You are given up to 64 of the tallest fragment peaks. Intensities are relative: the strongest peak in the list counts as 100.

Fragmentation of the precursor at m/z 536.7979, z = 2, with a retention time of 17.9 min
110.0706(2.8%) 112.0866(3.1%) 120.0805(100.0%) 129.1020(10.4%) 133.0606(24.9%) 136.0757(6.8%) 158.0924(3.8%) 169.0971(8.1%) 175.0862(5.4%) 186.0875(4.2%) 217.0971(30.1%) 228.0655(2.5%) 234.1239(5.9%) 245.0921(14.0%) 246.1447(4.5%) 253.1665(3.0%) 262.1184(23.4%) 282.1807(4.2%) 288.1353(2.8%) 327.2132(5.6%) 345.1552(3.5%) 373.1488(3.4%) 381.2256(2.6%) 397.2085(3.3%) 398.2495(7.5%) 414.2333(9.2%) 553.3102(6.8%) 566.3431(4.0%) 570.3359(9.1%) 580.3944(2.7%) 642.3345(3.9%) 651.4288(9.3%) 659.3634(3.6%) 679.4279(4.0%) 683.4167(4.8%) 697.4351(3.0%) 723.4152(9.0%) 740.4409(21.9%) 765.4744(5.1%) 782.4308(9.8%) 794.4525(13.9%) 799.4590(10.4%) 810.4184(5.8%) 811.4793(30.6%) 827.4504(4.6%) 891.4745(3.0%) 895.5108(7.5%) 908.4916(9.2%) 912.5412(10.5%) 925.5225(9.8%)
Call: FNAGIRPAIN
Reliability: near certain
Precursor mass error: -1.2 ppm; Intensity explained: 74%; Bonds covered: 8 of 9; Observed mass: 1071.581 Da; Order taken from the database: P7-A8
Peak assignments:
- immonium R-NH3, 112.0866
- immonium F, 120.0805
- y1, 133.0606
- internal NA-CO, 158.0924
- internal PA, 169.0971
- internal NA, 186.0875
- a2, 234.1239
- b2-NH3, 245.0921
- y2, 246.1447
- b2, 262.1184
- internal PAI, 282.1807
- internal GIR, 327.2132
- b4-NH3, 373.1488
- y4-NH3, 397.2085
- internal AGIR, 398.2495
- y4, 414.2333
- y5-NH3, 553.3102
- y5, 570.3359
- b6-NH3, 642.3345
- b6, 659.3634
- y6, 683.4167
- y7-NH3, 723.4152
- y7, 740.4409
- y8-NH3, 794.4525
- a8, 799.4590
- b8-NH3, 810.4184
- y8, 811.4793
- b8, 827.4504
- y9-NH3, 908.4916
- y9, 925.5225

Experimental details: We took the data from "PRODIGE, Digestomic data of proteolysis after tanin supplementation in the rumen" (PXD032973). The material is from Medicago x varia. The study examines how tannin supplementation affects the fate of dietary alfalfa protein along the ruminant digestive tract, using a dynamic in vitro digester under controlled conditions. Peptides and proteins released during digestion were identified by high-resolution LC-MS/MS with label-free quantitation. No enzymatic digestion preceded the measurement of these peptides.